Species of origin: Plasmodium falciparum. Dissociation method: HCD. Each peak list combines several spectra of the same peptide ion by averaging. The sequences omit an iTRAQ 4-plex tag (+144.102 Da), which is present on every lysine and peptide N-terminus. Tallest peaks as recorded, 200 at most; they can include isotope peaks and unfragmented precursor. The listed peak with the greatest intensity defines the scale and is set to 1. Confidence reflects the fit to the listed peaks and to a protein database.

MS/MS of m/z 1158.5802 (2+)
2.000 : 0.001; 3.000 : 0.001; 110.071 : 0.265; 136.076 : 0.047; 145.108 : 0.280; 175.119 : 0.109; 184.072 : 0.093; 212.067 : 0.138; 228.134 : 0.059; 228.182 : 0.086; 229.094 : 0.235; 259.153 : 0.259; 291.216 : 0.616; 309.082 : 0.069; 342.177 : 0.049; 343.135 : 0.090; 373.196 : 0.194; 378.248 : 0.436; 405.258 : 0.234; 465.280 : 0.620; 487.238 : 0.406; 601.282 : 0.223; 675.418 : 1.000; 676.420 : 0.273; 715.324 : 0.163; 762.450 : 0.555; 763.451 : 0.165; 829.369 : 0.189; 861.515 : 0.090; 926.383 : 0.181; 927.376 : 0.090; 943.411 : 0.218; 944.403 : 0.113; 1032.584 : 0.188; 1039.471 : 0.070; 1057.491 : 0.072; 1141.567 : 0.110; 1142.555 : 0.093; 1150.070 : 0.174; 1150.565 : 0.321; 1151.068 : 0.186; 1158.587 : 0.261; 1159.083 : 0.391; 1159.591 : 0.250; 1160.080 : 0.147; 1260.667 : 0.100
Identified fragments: y(5) = 675.418, y(3) = 465.280, y(1) = 291.216, y(6) = 762.450, y(2) = 378.248, b(3) = 487.238, prec++ isotope = 1159.083, prec-NH3++ isotope = 1150.565, tag ion = 145.108, y(5) isotope = 676.420, prec++ = 1158.587, b(1) = 259.153, prec++ 2nd isotope = 1159.591, int. NN = 229.094, b(4) = 601.282, b(7) = 943.411, b(2) = 373.196, b(6) = 829.369, y(9) = 1032.584, prec-NH3++ 2nd isotope = 1151.068, b(7)-NH3 = 926.383, prec-NH3++ = 1150.070, y(6) isotope = 763.451, b(5) = 715.324, prec++ 3rd isotope = 1160.080, b(7) isotope = 944.403, y(11) = 1260.667, b(7)-NH3 isotope = 927.376, int. NNN = 343.135, y(7) = 861.515, b(8)-NH3 = 1039.471, int. NI = 228.134, int. NNI = 342.177
Best candidate: NNNNNNNINNGNVSPLSSK, probability 99%
PTMs: only the fixed ones
Monoisotopic mass: 2315.1458 Da
Matched intensity: 87%